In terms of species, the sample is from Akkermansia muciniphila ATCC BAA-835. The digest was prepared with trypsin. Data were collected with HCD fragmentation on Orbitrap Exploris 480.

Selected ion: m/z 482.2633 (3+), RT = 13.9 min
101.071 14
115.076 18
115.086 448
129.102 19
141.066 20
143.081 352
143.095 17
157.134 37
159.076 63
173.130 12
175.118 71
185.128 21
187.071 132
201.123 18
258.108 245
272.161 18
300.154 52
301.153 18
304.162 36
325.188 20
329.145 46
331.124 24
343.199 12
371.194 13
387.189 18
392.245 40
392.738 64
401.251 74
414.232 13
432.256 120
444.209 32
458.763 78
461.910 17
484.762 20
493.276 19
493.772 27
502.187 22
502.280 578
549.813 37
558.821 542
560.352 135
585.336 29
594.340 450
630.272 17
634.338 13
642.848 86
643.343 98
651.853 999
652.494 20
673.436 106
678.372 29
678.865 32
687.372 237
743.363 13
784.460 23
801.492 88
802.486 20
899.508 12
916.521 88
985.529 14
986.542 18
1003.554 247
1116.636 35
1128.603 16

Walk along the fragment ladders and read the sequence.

The precursor has m/z 482.2633 and charge 3+, which gives a neutral mass of 1443.768 Da.

y series, read from the C-terminus, starting from water plus a proton (19.018):
y1 175.118: +156.100 = R
y2 304.162: +129.044 = E
y3 432.256: +128.094 = K
y4 560.352: +128.096 = K
y5 673.436: +113.084 = L/I
y6 801.492: +128.056 = Q
y7 916.521: +115.029 = D
y8 1003.554: +87.033 = S
y9 1116.636: +113.082 = L/I
Whole peptide (MH+) minus the last y ion: 328.14 = a stretch that the mass alone does not identify

Take a proton (1.007) as the start and read the b series from the N-terminus:
b2 143.081: +142.074 = possibly A + A
b3 258.108: +115.027 = D
b4 329.145: +71.037 = A

Reading, N- to C-terminus: (142.074 Da)DALSDQLKKER (unresolved stretches are given as masses). Each L may be isoleucine.

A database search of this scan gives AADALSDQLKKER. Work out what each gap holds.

- AA: calculated 142.074, observed 142.074
The peptide's calculated mass is 1443.768 Da.

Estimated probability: 0.99
Ions assigned: Imm-Q 101.071; a2+ 115.086; b2+ 143.081; int. AL-CO 157.134; int. AD-CO 159.076; int. LS-CO 173.130; y1+ 175.118; int. AL 185.128; int. AD 187.071; int. LS 201.123; b3+ 258.108; int. ALS 272.161; int. DAL 300.154; a4+ 301.153; y2+ 304.162; b4+ 329.145; int. SDQ 331.124; int. ADAL 371.194; int. DALS 387.189; y6-H2O++ 392.245; y6-NH3++ 392.738; y6++ 401.251; y3+ 432.256; int. LSDQ 444.209; y7++ 458.763; y8-H2O++ 493.276; y8++ 502.280; y9-H2O++ 549.813; y9++ 558.821; y4+ 560.352; y10-H2O++ 585.336; y10++ 594.340; y11-H2O++ 642.848; y11-NH3++ 643.343; y11++ 651.853; y5+ 673.436; y12-H2O++ 678.372; y12-NH3++ 678.865; y12++ 687.372; y6-NH3+ 784.460; y6+ 801.492; y7+ 916.521; y8+ 1003.554; y9+ 1116.636